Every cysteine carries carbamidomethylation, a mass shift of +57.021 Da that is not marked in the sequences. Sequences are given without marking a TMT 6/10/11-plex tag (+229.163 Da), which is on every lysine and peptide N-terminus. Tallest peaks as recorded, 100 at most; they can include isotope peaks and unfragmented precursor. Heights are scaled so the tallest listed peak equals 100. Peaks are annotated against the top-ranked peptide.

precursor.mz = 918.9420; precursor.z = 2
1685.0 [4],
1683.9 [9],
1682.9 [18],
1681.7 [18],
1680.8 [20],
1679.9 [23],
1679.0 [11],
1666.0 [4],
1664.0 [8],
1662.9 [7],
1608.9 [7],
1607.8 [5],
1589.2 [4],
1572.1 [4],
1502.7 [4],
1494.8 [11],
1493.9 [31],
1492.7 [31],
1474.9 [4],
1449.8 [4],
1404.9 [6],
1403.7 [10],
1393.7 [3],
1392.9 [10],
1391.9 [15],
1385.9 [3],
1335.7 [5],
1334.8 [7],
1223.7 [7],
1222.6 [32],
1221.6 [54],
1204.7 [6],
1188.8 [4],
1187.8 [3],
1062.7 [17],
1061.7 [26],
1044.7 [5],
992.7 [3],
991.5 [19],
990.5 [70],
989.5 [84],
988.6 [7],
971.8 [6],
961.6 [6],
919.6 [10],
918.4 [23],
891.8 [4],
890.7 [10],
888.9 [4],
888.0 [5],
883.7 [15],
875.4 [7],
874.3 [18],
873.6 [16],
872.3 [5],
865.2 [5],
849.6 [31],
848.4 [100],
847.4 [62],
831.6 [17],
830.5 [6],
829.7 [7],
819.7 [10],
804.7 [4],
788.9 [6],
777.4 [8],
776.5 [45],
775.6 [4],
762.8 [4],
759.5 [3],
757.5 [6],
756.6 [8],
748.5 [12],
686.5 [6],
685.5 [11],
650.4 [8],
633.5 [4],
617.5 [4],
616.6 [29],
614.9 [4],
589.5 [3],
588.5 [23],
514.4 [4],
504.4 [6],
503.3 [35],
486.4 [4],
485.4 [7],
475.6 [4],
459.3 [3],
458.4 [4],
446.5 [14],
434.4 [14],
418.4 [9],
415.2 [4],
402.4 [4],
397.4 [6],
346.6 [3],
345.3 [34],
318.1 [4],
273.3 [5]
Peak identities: 848.4 y(7), 989.5 b(8), 990.5 y(9), 847.4 b(6), 1221.6 y(11), 776.5 b(5), 503.3 b(3), 345.3 b(1), 1222.6 y(11) 13C, 849.6 y(7) 13C, 1492.7 y(14), 1493.9 y(14) 13C, 616.6 b(4), 1061.7 y(10), 588.5 a(4), 991.5 y(9) 13C, 1062.7 y(10) 13C, 1391.9 y(13), 434.4 y(3), 446.5 b(2), 748.5 a(5), 1403.7 b(12), 1392.9 y(13) 13C, 418.4 a(2), 1664.0 b(14) 13C, 650.4 y(5), 777.4 b(5) 13C, 1334.8 y(12), 1662.9 b(14), 485.4 b(3)-H2O, 961.6 a(8), 504.4 b(3) 13C, 1335.7 y(12) 13C, 318.1 y(2)-NH3, 617.5 b(4) 13C, 1502.7 b(13), 1187.8 b(10)
Putative peptide: DTGICAAAPTSEVCR
Probability correct: 99%
Modifications: only the fixed ones | Molecular formula: C71[13C]4H126N21[15N]O27S2 | Monoisotopic mass: 1835.8709 Da | Explained intensity: 66% | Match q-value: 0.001 | Measured neutral mass: 1835.869 Da | Order taken from the database: P9-T10, S11-E12

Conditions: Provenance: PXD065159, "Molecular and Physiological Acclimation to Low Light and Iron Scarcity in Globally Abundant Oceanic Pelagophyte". organism=Pelagomonas calceolata. Sample details: strain: CCMP1756; material: cells; medium: Aquil synthetic seawater; mixed conditions: iron replete, deplete and resupply at high and low light, day and night, plus pooled reference; fraction: 10. The peptides come from proteins digested with trypsin. How were the spectra acquired? On LTQ Orbitrap Velos, using CID. Low-resolution MS/MS; allow 0.5 m/z on fragment masses.